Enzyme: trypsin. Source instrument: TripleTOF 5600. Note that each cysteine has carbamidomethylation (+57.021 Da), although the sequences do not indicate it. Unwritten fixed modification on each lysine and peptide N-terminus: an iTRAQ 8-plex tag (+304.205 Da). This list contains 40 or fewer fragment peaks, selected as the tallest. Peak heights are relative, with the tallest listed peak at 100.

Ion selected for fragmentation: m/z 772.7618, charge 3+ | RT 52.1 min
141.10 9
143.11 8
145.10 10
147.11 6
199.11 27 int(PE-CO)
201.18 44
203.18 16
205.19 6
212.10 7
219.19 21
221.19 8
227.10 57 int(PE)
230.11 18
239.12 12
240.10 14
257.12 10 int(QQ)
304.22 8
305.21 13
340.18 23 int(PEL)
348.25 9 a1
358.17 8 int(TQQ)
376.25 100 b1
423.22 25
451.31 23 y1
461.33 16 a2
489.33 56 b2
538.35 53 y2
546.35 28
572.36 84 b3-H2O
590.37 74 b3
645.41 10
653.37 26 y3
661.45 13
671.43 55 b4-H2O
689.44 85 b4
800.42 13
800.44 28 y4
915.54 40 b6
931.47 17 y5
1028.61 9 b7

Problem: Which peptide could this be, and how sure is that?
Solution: ALTVPELTQQMFDSK (prob. 99%)

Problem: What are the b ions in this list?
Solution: b1, b2, b3, b4, b6 and b7.

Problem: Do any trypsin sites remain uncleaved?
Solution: Zero.

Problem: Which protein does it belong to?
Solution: Tubulin beta-2A chain (Tubb2a, P85108), residues 283 to 297; the same sequence is also encoded elsewhere (other genes: 2).